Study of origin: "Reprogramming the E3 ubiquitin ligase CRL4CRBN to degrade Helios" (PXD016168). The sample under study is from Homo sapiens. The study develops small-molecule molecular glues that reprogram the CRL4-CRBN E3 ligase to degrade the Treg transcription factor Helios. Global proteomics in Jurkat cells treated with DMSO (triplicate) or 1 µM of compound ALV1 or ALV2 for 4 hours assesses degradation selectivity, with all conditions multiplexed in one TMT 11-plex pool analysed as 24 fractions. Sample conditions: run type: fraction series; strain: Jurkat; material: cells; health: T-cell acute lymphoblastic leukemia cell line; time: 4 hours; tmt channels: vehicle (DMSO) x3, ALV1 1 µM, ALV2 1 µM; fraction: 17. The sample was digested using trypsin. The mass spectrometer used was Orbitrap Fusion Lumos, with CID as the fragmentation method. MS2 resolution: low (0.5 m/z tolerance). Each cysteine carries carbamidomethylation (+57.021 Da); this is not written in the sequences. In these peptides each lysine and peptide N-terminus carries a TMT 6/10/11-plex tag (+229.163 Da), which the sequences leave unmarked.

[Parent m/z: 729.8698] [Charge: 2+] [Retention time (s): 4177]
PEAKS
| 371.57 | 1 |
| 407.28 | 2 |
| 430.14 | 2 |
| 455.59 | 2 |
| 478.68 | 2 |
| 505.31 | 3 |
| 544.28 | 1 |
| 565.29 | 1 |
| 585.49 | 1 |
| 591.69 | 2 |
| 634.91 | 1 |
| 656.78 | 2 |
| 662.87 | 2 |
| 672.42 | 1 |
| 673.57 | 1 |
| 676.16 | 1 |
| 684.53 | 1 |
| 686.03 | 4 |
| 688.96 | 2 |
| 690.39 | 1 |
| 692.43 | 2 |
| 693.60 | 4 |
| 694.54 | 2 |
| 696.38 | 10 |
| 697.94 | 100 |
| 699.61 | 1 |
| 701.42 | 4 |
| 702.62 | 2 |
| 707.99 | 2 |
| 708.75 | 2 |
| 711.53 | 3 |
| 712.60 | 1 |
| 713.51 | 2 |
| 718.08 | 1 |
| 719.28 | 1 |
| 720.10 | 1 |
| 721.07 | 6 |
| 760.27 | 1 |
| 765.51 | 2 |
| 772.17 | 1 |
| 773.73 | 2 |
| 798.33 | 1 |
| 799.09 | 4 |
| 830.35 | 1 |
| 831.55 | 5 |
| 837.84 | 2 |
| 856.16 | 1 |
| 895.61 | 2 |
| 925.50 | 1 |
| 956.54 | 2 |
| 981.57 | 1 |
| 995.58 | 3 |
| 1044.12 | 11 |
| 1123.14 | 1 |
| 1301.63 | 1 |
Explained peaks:
721.07: p-H2O++
Ranking:
1. TFSEACLM(+15.99)VR, strong, 90%
Modified residues: oxidation on M8
Calculated mass: 1457.7210 Da
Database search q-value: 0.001
Protein: Small ribosomal subunit protein mS29 (DAP3, P51398)
Position in protein: 93-102
Organism: Homo sapiens
Order not shown by the fragments: T1-R10